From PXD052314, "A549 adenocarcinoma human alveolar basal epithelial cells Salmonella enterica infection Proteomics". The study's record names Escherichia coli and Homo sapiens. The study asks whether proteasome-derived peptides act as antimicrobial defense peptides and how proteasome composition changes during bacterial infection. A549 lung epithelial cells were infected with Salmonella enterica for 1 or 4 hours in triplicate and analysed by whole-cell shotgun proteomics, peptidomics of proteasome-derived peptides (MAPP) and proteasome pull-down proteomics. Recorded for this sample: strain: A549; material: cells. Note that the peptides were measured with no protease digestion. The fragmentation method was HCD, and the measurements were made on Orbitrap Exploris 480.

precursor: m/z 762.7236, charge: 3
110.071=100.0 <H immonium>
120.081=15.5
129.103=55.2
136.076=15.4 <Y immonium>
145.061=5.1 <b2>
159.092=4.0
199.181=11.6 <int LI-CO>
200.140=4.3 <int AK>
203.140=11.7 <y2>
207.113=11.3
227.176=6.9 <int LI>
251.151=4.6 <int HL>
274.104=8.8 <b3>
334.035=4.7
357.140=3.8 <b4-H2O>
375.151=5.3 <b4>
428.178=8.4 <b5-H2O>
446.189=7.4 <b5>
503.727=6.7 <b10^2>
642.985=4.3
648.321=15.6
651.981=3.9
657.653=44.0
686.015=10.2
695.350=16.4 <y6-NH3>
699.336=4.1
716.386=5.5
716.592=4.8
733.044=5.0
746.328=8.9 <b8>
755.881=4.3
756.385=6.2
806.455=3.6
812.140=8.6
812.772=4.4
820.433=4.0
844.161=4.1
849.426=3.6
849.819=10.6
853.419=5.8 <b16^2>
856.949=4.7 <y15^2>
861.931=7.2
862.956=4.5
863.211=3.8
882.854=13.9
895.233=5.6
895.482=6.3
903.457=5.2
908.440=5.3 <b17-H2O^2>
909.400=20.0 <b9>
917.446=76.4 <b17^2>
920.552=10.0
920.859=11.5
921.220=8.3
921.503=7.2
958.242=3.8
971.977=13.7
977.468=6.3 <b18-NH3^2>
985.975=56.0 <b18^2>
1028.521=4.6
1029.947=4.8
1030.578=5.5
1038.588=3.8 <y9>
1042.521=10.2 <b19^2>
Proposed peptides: {"SGETAKGDYPLEAVRMQHLIA": 0.99}
Modifications: none | Chemical formula: C99H160N28O32S | Monoisotopic mass: 2285.1474 Da | Mass error: +0.7 ppm | Intensity explained: 54% | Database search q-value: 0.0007 | Protein: Pyruvate kinase PKM (PKM, P14618) | Precursor neutral mass: 2285.149 Da | Residues the ladder does not order: S1-G2, G7-D8, L11-E12, A13-M16, I20-A21